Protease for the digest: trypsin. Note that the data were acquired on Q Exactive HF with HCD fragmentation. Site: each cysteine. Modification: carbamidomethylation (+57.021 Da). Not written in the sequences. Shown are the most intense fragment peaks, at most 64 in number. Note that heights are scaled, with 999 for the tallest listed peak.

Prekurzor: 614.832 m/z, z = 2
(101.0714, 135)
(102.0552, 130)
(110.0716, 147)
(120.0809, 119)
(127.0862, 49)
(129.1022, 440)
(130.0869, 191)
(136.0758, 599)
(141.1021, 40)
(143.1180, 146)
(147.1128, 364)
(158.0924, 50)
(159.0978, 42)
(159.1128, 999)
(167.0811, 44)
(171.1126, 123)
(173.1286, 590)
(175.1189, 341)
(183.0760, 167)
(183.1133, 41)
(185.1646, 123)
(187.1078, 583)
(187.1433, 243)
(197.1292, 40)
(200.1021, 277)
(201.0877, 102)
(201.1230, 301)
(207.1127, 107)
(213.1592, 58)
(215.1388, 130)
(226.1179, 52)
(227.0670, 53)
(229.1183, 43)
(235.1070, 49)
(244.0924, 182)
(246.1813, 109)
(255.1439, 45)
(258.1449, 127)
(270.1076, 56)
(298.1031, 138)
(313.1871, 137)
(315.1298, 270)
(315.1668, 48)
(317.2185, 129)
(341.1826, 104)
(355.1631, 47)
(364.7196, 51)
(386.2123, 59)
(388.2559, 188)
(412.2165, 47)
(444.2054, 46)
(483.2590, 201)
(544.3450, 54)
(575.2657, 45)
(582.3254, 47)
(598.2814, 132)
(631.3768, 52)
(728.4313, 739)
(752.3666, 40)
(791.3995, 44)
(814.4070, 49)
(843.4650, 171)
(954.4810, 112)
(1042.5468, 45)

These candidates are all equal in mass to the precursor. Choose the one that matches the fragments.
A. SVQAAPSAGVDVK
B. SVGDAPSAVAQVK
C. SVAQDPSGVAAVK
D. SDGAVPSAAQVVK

Option C: SVAQDPSGVAAVK. The counts of b and y ions that match are 6 for A, 5 for B, 13 for C and 3 for D.

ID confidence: high
What each peak is: 147.11 = y1 +K, 246.18 = y2 +V, 317.22 = y3 +A, 388.26 = y4 +A, 544.35 = y6 +GV, 631.38 = y7 +S, 728.43 = y8 +P, 364.72 = y8++, 843.47 = y9 +D, 1042.55 = y11 +AQ, 187.11 = b2 +SV, 258.14 = b3 +A, 598.28 = b6 +QDP, 129.10 = y1-H2O, 130.09 = y1-NH3, 954.48 = y10-NH3, 159.11 = a2, 315.13 = internal AQD, 315.17 = internal SGVA, 341.18 = internal PSGV, 412.22 = internal PSGVA, 483.26 = internal PSGVAA, 101.07 = imm. Q